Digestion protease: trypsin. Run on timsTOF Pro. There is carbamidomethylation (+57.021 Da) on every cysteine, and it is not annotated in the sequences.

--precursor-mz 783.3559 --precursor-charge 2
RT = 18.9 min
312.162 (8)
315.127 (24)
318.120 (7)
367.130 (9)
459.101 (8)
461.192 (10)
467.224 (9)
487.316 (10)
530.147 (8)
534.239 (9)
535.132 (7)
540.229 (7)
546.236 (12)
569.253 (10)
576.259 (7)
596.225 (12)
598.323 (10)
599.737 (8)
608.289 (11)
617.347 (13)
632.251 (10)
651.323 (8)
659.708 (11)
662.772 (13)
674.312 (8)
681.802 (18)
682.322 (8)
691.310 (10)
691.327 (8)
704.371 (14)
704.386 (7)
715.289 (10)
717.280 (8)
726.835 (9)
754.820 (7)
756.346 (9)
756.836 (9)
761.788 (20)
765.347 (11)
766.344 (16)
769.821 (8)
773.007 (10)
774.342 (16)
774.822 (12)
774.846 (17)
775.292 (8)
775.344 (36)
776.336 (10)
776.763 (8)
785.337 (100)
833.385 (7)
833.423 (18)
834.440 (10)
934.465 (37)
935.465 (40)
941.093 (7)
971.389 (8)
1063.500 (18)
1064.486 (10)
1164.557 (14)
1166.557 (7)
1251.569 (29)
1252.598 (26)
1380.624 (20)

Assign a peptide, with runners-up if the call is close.
NAESTETESDLELK [99%]

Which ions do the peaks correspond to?
mz,ion
315.127,b3+
617.347,y5+
632.251,b6+
681.802,y12-H2O++
704.386,y6+
715.289,b7-H2O+
774.342,precursor-H2O++
774.846,precursor-NH3++
833.423,y7+
934.465,y8+
935.465,y8+ 13C
1063.500,y9+
1164.557,y10+
1251.569,y11+
1380.624,y12+

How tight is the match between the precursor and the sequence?
Calc. m/z 783.3625, error -8.4 ppm.

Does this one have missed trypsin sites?
Missed cleavages: none.

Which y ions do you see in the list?
y5, y6, y7, y8, y9, y10, y11 and y12.